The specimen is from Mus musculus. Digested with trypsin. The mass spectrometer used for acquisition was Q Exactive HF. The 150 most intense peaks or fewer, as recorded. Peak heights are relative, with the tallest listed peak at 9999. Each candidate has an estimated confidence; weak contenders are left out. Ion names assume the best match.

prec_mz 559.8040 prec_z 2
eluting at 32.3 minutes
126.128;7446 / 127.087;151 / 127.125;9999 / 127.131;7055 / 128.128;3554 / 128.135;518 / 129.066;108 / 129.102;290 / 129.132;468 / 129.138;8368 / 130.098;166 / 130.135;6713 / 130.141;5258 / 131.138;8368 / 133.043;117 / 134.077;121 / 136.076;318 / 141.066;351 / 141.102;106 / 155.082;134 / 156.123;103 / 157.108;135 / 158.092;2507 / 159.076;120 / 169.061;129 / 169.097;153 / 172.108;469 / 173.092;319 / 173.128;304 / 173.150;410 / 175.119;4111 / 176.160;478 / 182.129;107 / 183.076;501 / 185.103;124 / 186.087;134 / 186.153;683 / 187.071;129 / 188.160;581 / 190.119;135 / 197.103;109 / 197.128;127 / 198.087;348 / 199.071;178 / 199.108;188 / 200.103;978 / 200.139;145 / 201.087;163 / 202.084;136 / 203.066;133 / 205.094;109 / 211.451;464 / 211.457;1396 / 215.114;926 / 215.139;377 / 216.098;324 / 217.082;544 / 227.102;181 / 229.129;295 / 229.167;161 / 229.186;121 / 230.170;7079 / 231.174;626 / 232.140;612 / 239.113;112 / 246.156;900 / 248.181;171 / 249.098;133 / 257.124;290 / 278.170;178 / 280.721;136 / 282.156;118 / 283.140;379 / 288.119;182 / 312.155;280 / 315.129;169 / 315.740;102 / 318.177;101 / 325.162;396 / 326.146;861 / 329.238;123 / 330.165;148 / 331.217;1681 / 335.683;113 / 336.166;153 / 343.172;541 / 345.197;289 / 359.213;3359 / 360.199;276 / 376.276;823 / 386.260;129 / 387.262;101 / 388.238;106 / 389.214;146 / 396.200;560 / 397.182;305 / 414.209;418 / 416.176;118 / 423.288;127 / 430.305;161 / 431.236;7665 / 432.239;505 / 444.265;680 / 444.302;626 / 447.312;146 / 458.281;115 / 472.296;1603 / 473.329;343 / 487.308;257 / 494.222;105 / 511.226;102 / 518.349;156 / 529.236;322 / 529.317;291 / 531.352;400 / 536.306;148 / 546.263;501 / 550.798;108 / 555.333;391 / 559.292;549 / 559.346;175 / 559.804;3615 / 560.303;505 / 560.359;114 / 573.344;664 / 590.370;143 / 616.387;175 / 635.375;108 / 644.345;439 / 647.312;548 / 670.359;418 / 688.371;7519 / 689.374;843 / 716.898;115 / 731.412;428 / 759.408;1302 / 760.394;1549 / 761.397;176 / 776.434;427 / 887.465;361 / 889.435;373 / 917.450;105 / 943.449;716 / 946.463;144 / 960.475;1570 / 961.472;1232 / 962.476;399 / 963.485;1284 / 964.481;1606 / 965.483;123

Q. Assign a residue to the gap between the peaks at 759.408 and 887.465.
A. Subtraction gives 128.057, which matches the residue mass of glutamine (Q) (128.059).

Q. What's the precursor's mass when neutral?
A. 1117.593 Da; that is (m/z − 1.00728) times 2.

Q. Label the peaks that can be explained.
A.
- 127.125: reporter ion
- 129.138: reporter ion
- 131.138: reporter ion
- 431.236: y4
- 688.371: b4
- 126.128: reporter ion
- 230.170: whole tag
- 127.131: reporter ion
- 130.135: reporter ion
- 130.141: reporter ion
- 175.119: y1
- 559.804: p^2+
- 128.128: reporter ion
- 359.213: b1
- 158.092: y1-NH3
- 331.217: a1
- 472.296: b2
- 760.394: y7
- 759.408: b5
- 200.103: internal AQ
- 215.114: y2-NH3
- 689.374: b4 iso1
- 573.344: b3
- 231.174: whole tag iso1
- 444.302: a2
- 232.140: y2
- 647.312: y6
- 217.082: internal TD
- 343.172: y3-NH3
- 128.135: reporter ion
- 432.239: y4 iso1
- 560.303: p^2+ iso1
- 546.263: y5
- 172.108: internal AQ-CO
- 129.132: reporter ion
- 731.412: a5
- 670.359: b4-H2O
- 414.209: y4-NH3
- 555.333: b3-H2O
- 215.139: internal LT
- 887.465: b6
- 529.236: y5-NH3
- 257.124: internal AQG
- 312.155: internal LTD-H2O
- 360.199: y3
- 288.119: internal TDA
- 199.071: internal TD-H2O
- 761.397: y7 iso1
- 315.129: internal DAQ
- 330.165: internal LTD
- 157.108: y1-H2O
- 186.087: internal QG
- 187.071: internal DA
- 197.128: internal LT-H2O
- 159.076: internal DA-CO
- 416.176: internal TDAQ
- 550.798: p-H2O^2+

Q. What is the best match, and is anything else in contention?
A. (tmt)-ELTDAQGR
Probability: 99%

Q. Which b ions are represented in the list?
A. b1, b2, b3, b4, b5 and b6.

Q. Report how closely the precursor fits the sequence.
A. m/z calculated: 559.8038. Resulting error: +0.4 ppm.